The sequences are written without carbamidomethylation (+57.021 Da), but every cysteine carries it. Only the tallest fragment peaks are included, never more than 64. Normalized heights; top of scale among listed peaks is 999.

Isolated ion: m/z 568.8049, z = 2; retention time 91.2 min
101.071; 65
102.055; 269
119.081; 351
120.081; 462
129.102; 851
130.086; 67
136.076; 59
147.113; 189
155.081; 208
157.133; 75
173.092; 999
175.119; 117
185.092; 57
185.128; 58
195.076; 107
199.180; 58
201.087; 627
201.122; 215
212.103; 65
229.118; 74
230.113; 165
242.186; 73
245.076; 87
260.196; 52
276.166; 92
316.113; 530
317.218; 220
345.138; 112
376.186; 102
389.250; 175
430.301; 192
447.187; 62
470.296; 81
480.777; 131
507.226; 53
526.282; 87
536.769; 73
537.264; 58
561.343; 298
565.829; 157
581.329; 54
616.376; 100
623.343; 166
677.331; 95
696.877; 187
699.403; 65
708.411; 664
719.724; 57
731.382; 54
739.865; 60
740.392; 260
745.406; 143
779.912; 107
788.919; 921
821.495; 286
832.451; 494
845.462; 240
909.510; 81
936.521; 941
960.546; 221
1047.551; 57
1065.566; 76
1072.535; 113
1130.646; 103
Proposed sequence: AEDLFMLGIK - secure, 99%
PTMs: none; Chemical formula: C52H85N11O15S; Error: +0.5 ppm; Matched intensity: 55%; Bonds covered: 9 of 9; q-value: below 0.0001; Stretches of unproven order: none
Peak assignments:
101.071; 65 "unassigned"
102.055; 269 "imm(E)"
119.081; 351 "unassigned"
120.081; 462 "imm(F)"
129.102; 851 "y1-H2O"
130.086; 67 "y1-NH3"
136.076; 59 "unassigned"
147.113; 189 "y1"
155.081; 208 "unassigned"
157.133; 75 "unassigned"
173.092; 999 "a2"
175.119; 117 "unassigned"
185.092; 57 "unassigned"
185.128; 58 "unassigned"
195.076; 107 "unassigned"
199.180; 58 "unassigned"
201.087; 627 "b2"
201.122; 215 "internal DL-CO"
212.103; 65 "unassigned"
229.118; 74 "internal DL"
230.113; 165 "unassigned"
242.186; 73 "y2-H2O"
245.076; 87 "internal ED"
260.196; 52 "y2"
276.166; 92 "unassigned"
316.113; 530 "b3"
317.218; 220 "y3"
345.138; 112 "unassigned"
376.186; 102 "internal DLF"
389.250; 175 "unassigned"
430.301; 192 "y4"
447.187; 62 "unassigned"
470.296; 81 "unassigned"
480.777; 131 "unassigned"
507.226; 53 "internal DLFM"
526.282; 87 "unassigned"
536.769; 73 "unassigned"
537.264; 58 "unassigned"
561.343; 298 "y5"
565.829; 157 "unassigned"
581.329; 54 "unassigned"
616.376; 100 "unassigned"
623.343; 166 "unassigned"
677.331; 95 "unassigned"
696.877; 187 "unassigned"
699.403; 65 "unassigned"
708.411; 664 "y6"
719.724; 57 "unassigned"
731.382; 54 "unassigned"
739.865; 60 "unassigned"
740.392; 260 "unassigned"
745.406; 143 "unassigned"
779.912; 107 "unassigned"
788.919; 921 "unassigned"
821.495; 286 "y7"
832.451; 494 "unassigned"
845.462; 240 "unassigned"
909.510; 81 "unassigned"
936.521; 941 "y8"
960.546; 221 "unassigned"
1047.551; 57 "y9-H2O"
1065.566; 76 "y9"
1072.535; 113 "unassigned"
1130.646; 103 "unassigned"
Likely co-fragmented peptide: TQDIKLPSFDGLKSENIITR, charge 4, m/z 569.56; its peaks: 175.119 is y1, 230.113 is b2, 276.166 is y2, 345.138 is b3, 389.250 is y3, 616.376 is y5, 699.403 is b6, 832.451 is y7, 960.546 is y8, 1130.646 is y10

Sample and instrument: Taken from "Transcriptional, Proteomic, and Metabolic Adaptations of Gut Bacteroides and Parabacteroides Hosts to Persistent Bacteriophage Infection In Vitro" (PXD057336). The sample was digested using trypsin. Note that the data were acquired on Orbitrap Exploris 480 with HCD fragmentation.